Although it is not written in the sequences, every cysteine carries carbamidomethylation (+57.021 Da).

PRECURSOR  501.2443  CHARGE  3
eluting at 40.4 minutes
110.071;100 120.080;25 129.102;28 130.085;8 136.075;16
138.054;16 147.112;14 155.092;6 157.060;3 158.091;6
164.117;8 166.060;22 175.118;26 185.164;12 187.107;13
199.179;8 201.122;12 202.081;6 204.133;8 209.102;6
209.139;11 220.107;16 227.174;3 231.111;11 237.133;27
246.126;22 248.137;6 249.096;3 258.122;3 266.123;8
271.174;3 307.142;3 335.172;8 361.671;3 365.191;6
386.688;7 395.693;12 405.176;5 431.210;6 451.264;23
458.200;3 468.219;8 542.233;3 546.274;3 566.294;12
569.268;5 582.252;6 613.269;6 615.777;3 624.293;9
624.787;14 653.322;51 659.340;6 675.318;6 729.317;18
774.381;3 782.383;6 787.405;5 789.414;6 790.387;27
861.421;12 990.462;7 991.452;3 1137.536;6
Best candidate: VHQFEAHSDYIR - 99%
Modified residues: none
Molecular formula: C67H96N20O20
Theoretical neutral mass: 1500.7110 Da
Intensity explained: 58%
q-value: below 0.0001
Stretches of unproven order: Y10-I11
Matched peaks: 110.07 (imm. H) | 120.08 (imm. F) | 136.08 (imm. Y) | 158.09 (y1-17) | 175.12 (y1) | 209.10 (internal-AH) | 209.14 (a2) | 237.13 (b2) | 266.12 (internal-HQ) | 271.17 (y2-17) | 365.19 (b3) | 386.69 (y6-18^2) | 395.69 (y6^2) | 405.18 (internal-QFE) | 431.21 (y7^2) | 451.26 (y3) | 468.22 (y11^3) | 542.23 (internal-HQFE) | 566.29 (y4) | 569.27 (y9^2) | 624.29 (y10-18^2) | 624.79 (y10-17^2) | 653.32 (y5) | 790.39 (y6) | 861.42 (y7) | 990.46 (y8) | 1137.54 (y9)

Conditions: The sample is from Mytilus edulis. Experimental condition: material: digestive gland mitochondria; extract: phosphoprotein enrichment; treatment: normoxic control. Enzymatic digestion was performed using trypsin. Which instrument? Q Exactive.